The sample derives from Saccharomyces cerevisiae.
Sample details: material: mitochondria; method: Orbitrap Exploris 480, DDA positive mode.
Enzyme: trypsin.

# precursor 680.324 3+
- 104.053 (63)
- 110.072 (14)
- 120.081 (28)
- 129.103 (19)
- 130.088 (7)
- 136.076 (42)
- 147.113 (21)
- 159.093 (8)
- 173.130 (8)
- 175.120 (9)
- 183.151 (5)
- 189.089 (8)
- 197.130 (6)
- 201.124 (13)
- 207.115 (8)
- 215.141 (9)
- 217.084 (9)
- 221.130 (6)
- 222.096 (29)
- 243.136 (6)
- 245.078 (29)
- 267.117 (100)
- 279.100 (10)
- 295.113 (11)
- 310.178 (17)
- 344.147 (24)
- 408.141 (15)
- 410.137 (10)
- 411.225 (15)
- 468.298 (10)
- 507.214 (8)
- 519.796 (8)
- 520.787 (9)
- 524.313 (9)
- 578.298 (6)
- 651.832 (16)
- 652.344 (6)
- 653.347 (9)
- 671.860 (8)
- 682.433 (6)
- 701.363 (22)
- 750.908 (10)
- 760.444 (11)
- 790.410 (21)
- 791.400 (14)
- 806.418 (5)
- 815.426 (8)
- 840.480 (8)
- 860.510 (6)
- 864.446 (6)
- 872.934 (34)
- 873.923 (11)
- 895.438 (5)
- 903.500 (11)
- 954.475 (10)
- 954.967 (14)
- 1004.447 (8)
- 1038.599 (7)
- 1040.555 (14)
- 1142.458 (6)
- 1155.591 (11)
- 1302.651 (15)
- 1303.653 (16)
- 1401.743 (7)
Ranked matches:
- MYDEVVFDHLHEITYK - 0.99
Modifications: none | Molecular formula: C94H135N21O28S | Intensity explained: 75% | Cleavages seen: 15 of 15 | Source protein: Mitochondrial-processing peptidase subunit beta (MAS1, P10507) | Location: 157-172 | Taxon: Saccharomyces cerevisiae | Stretches of unproven order: none
Peak assignments:
- a2+, 267.12
- M immonium, 104.05
- Y immonium, 136.08
- y14++, 872.93
- internal DE, 245.08
- F immonium, 120.08
- internal DEV, 344.15
- y11++, 701.36
- y1+, 147.11
- y6+, 790.41
- y1-H2O+, 129.10
- y2+, 310.18
- y10++, 651.83
- y10+ M+1, 1303.65
- internal YDE, 408.14
- y10+, 1302.65
- y3+, 411.23
- y8+, 1040.56
- H immonium, 110.07
- y9+, 1155.59
- b2+, 295.11
- y7+, 903.50
- b3+, 410.14
- y15++, 954.48
- internal YD, 279.10
- y12++, 750.91
- y4+, 524.31
- internal DE-CO, 217.08
- y5+, 653.35
- internal IT, 215.14
- y8++, 520.79
- internal YDEV, 507.21
- y13++, 815.43
- y1-NH3+, 130.09
- y11+, 1401.74
- y9++, 578.30
- internal EI, 243.14
- internal IT-H2O, 197.13
- y13-H2O++, 806.42